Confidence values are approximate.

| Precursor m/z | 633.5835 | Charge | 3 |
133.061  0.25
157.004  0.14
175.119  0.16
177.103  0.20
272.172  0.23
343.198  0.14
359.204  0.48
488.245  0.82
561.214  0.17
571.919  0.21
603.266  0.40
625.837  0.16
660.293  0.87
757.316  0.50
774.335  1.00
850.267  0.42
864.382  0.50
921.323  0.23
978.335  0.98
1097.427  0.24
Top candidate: DC[Carbamidomethyl]ERC[Carbamidomethyl]EAGFNGDESPR
Probability: 99%
Not ruled out: -
Modifications: carbamidomethylation on C2 and carbamidomethylation on C5
Elemental formula: C73H111N25O31S2
Theoretical neutral mass: 1897.7319 Da
Share of listed intensity explained: 77%
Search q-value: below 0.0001
Species: Caulobacter vibrioides
Matched peaks:
133.061  0.25 [none]
157.004  0.14 [none]
175.119  0.16 [y1]
177.103  0.20 [none]
272.172  0.23 [y2]
343.198  0.14 [none]
359.204  0.48 [y3]
488.245  0.82 [y4]
561.214  0.17 [b4]
571.919  0.21 [none]
603.266  0.40 [y5]
625.837  0.16 [none]
660.293  0.87 [y6]
757.316  0.50 [y7-17]
774.335  1.00 [y7]
850.267  0.42 [b6]
864.382  0.50 [none]
921.323  0.23 [b7]
978.335  0.98 [b8]
1097.427  0.24 [none]

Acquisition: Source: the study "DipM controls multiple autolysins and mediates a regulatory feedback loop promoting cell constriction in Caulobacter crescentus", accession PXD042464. The analysed material came from Caulobacter vibrioides. Experimental condition: strain: NA1000 derivative; material: cells; extract: anti-FLAG co-immunoprecipitation after formaldehyde crosslinking. Digestion: trypsin. The measurements used Q Exactive Plus as the mass spectrometer and HCD for fragmentation.